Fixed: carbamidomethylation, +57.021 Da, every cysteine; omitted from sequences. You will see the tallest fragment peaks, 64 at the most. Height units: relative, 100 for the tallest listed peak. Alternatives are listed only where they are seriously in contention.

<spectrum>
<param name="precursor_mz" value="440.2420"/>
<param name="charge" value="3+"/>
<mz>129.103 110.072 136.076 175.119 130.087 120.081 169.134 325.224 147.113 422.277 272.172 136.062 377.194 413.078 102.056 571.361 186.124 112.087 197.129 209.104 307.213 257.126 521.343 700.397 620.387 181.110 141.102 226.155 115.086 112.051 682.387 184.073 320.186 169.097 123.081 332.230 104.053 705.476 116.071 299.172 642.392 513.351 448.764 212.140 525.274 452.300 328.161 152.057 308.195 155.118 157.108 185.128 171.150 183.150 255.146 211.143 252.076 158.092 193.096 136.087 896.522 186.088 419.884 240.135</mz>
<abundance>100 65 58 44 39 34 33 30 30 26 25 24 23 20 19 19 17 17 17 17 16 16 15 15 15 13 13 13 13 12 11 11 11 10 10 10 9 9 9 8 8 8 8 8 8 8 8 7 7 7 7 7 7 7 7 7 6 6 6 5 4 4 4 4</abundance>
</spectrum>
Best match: KPVPVEGS[Phospho]LGKK
Match confidence: 99%
Mods: phosphorylation on S8
Elemental formula: C56H100N15O19P
Calculated monoisotopic mass: 1317.7058 Da
Explained intensity: 33%
Cleavages seen: 6 of 11
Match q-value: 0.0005
Protein match: Amino acid permease (NCU05776, V5IKP7)
Location: 549-560
Measured neutral mass: 1317.704 Da
Ions assigned:
mz,ion
147.113,y1
332.230,y3
226.155,b2
325.224,b3
422.277,b4
521.343,b5
129.103,y1-18
130.087,y1-17
571.361,y6-98
700.397,y7-98
896.522,y9-98
448.764,y9-98^2
307.213,b3-18
308.195,b3-17
102.056,Imm-E

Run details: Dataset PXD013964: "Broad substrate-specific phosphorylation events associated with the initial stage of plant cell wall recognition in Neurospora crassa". The origin of the sample is Neurospora crassa. Proteolysis: trypsin. Spectra from Q Exactive.